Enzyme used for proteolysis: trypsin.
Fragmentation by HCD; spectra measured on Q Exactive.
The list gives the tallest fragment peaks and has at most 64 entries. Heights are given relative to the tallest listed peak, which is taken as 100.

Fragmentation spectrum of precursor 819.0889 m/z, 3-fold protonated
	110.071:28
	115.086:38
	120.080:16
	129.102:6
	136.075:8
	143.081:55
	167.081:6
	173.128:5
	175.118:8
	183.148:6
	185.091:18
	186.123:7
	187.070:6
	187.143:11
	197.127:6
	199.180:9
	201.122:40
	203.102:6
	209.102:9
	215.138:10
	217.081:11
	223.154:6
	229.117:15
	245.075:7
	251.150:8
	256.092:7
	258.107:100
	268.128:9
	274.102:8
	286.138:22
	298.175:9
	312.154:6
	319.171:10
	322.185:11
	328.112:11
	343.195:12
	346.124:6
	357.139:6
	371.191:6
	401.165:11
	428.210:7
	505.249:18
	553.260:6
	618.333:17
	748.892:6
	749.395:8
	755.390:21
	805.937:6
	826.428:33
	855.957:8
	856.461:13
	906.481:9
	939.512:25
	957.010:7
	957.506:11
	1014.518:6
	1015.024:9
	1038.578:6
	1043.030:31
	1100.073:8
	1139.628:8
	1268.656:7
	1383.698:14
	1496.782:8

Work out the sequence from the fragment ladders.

Neutral precursor mass: 2454.245 Da, from m/z 819.0889 at charge 3+.

y ions: C-terminus first, starting mass water plus a proton (19.018):
y1 175.118: +156.100 = R
y3 319.171: +144.053 = a gap that may be G + S (this step gives no order)
y4 505.249: +186.078 = W
y5 618.333: +113.084 = L/I
y6 755.390: +137.057 = H
y7 826.428: +71.038 = A
y8 939.512: +113.084 = L/I
y9 1038.578: +99.066 = V
y10 1139.628: +101.050 = T
y12 1383.698: +244.070 = a gap that may be D + E, or M(+15.99) + P (this step gives no order)
y13 1496.782: +113.084 = L/I
Whole peptide (MH+) minus the last y ion: 958.47 = residues left unassigned

b ladder, read from the N-terminal end, beginning with a proton (1.007):
b2 143.081: +142.074 = maybe A + A
b3 258.107: +115.026 = D
b4 371.191: +113.084 = L/I
b5 428.210: +57.019 = G

From b 428.210, y 1496.782 and the neutral mass: 531.27 = residues left unassigned

That gives [142.074 Da]DLG[531.27 Da]L[244.070 Da]TVLAHLW[144.053 Da]R; these steps do not settle the rest. L = Leu or Ile.

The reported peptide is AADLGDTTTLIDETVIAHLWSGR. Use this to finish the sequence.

142.074: AA, 142.074 by calculation
531.27: DTTTL, 531.254 by calculation
244.070: DE, 244.070 by calculation
144.053: SG, 144.053 by calculation
Peptide mass: 2454.239 Da (calculated).

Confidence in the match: confident, 99%
Explained peaks:
mz,ion
110.071,H immonium
115.086,a2
143.081,b2
173.128,int TV-CO
175.118,y1
185.091,int TT-H2O
187.070,int AD
187.143,int TL-CO
197.127,int TL-H2O
201.122,int TV
203.102,int TT
209.102,int AH
215.138,int TL
217.081,int DT
223.154,int HL-CO
229.117,int DL
245.075,int DE
251.150,int HL
256.092,int GDT-H2O
258.107,b3
274.102,int GDT
286.138,int DLG
319.171,y3
322.185,int IAH
328.112,int DET-H2O
343.195,a4
346.124,int DET
371.191,b4
401.165,int DLGD
428.210,b5
505.249,y4
618.333,y5
748.892,y13 2+
749.395,y13 2+ M+1
755.390,y6
826.428,y7
855.957,y15 2+
856.461,y15 2+ M+1
906.481,y16 2+
939.512,y8
957.010,y17 2+
957.506,y17 2+ M+1
1014.518,y18 2+
1015.024,y18 2+ M+1
1038.578,y9
1043.030,y19 2+
1139.628,y10
1383.698,y12
1496.782,y13